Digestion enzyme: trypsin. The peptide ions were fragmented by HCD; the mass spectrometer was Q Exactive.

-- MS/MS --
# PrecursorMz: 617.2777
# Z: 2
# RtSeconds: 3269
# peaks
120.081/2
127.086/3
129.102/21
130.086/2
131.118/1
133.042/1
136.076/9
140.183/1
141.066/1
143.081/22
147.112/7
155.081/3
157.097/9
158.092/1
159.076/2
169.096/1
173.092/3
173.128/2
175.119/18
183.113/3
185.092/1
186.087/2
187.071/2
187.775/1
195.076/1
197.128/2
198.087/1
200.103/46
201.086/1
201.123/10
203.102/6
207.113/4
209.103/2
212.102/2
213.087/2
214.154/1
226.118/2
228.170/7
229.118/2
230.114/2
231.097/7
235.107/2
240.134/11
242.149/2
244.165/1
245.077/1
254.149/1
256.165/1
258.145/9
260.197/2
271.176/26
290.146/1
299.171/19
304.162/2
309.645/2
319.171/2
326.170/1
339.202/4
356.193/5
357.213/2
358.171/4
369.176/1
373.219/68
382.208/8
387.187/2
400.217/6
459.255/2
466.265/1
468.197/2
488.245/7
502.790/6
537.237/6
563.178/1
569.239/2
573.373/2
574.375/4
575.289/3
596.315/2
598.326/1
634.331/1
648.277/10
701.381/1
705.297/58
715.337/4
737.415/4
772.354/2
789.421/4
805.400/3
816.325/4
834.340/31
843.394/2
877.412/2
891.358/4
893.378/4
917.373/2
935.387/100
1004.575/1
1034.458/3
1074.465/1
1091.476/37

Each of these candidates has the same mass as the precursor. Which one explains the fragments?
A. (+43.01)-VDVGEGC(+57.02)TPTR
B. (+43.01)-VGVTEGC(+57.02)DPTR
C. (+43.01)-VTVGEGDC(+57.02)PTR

(+43.01)-VGVTEGC(+57.02)DPTR, choice B. Counting the matched b and y ions gives 4 for A, 14 for B and 9 for C.

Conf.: 0.85
What each peak is:
175.12 → y1
373.22 → y3
488.25 → y4
648.28 → y5
705.30 → y6
834.34 → y7
935.39 → y8
468.20 → y8 2+
1034.46 → y9
1091.48 → y10
143.08 → b1
200.10 → b2
299.17 → b3
400.22 → b4
158.09 → y1-NH3
356.19 → y3-NH3
816.33 → y7-H2O
917.37 → y8-H2O
537.24 → y10-H2O 2+
382.21 → b4-H2O
271.18 → a3
129.10 → internal-GV-CO
157.10 → internal-GV
159.08 → internal-EG-CO
173.13 → internal-VT-CO
183.11 → internal-VT-H2O
185.09 → internal-DP-CO
187.07 → internal-EG
201.12 → internal-VT
203.10 → internal-TE-CO
213.09 → internal-DP
231.10 → internal-TE
240.13 → internal-GVT-H2O
258.15 → internal-GVT
387.19 → internal-GVTE
133.04 → imm(C(cam))